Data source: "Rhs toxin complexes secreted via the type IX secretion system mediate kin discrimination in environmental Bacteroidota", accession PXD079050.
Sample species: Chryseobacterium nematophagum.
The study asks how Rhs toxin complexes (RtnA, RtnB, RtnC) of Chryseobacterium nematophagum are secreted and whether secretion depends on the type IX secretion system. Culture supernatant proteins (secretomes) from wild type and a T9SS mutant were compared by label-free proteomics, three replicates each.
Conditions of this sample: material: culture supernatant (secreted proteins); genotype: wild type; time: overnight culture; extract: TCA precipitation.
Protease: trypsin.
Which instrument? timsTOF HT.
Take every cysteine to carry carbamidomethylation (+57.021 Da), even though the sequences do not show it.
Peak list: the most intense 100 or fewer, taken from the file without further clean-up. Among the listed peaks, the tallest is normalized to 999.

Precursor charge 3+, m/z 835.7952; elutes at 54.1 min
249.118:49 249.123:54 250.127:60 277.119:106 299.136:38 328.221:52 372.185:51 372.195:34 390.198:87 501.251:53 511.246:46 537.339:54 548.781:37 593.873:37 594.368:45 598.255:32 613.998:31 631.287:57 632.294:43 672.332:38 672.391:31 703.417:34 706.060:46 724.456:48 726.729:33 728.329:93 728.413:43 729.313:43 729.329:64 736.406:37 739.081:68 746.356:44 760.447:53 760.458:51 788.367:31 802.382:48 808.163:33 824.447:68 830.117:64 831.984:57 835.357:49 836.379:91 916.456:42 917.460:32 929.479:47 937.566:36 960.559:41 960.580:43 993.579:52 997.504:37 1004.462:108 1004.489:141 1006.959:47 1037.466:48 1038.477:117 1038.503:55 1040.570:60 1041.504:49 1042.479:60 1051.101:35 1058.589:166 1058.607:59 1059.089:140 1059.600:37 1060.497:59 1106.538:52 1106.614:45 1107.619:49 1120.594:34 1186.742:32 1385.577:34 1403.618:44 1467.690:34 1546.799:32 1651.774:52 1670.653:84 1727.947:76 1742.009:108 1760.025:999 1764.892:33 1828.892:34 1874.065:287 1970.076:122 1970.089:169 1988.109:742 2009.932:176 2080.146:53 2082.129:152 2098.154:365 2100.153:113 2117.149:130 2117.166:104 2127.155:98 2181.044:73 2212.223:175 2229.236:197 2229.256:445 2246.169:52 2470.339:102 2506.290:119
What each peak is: 249.123 = a2, 277.119 = b2, 299.136 = internal NPS, 372.195 = b3-H2O, 390.198 = b3, 593.873 = y10^2+, 706.060 = y18^3+, 760.458 = y6, 830.117 = p-NH3^3+, 831.984 = y14^2+, 960.580 = y8, 1058.589 = y18^2+, 1059.089 = y18^2+ isotope, 1059.600 = y18^2+ 2nd isotope, 1106.614 = y19-NH3^2+, 1186.742 = y10, 1742.009 = y15-H2O, 1760.025 = y15, 1874.065 = y16, 1970.089 = y17-H2O, 1988.109 = y17, 2098.154 = y18-H2O, 2212.223 = y19-NH3, 2229.256 = y19, 2246.169 = b19
Likeliest peptide: EFLQNNPSEFILLSIKKEDLK, firm, 99%
Mods: none | Calculated mass: 2504.3526 Da | Matched intensity: 48% | Bond coverage: 10 of 20 | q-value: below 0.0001